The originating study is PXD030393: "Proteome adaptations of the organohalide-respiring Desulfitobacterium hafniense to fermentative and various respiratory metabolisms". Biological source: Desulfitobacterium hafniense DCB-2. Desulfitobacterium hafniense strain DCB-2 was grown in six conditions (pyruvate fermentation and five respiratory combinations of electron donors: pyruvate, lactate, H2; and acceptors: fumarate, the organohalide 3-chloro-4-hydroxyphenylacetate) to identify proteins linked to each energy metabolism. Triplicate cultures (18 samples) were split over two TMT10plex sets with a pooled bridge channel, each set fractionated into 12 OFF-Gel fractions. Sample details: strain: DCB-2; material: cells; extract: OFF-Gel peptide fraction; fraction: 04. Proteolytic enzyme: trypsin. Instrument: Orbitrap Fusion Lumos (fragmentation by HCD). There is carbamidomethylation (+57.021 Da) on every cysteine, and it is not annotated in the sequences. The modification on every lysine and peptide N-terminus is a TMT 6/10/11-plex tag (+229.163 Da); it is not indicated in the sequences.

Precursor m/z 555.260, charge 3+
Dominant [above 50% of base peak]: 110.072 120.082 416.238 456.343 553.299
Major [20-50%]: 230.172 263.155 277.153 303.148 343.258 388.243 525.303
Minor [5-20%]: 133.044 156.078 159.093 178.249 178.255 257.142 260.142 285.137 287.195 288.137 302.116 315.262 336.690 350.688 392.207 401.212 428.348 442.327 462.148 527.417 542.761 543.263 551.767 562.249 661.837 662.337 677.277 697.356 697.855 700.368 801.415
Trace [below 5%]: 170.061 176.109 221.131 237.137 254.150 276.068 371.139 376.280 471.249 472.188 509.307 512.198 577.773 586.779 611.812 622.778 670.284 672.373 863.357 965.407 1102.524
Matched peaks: 110.072: imm H, 120.082: imm F, 133.044: imm C(cam), 159.093: imm W, 230.172: cleaved tag, 237.137: int. VH, 260.142: int. TW-CO, 276.068: int. DC, 277.153: b3++, 285.137: y2-H2O, 287.195: b1, 288.137: int. TW, 302.116: int. WD, 303.148: y2, 350.688: b4++, 388.243: a2, 392.207: b5-H2O++, 401.212: b5++, 416.238: b2, 462.148: int. WDC, 512.198: int. DCVH, 525.303: a3, 542.761: b7-H2O++, 543.263: b7-H2O++ iso1, 551.767: b7++, 553.299: b3, 562.249: y4, 622.778: b8-H2O++, 672.373: a4, 677.277: y5, 700.368: b4, 801.415: b5, 863.357: y6, 1102.524: b7
Ranking:
1) GEHFTWDCVHF, probability 0.99
Monoisotopic mass: 1662.7452 Da
Explained intensity: 71%
Bonds covered: 8 of 10
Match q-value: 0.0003
Source protein: Probable butyrate:acetyl-CoA coenzyme A-transferase (Dhaf_4529, B8FWN2)
Organism: Desulfitobacterium hafniense
Peptide ends: one end was not made by the enzyme
Residues the ladder does not order: C8-V9, H10-F11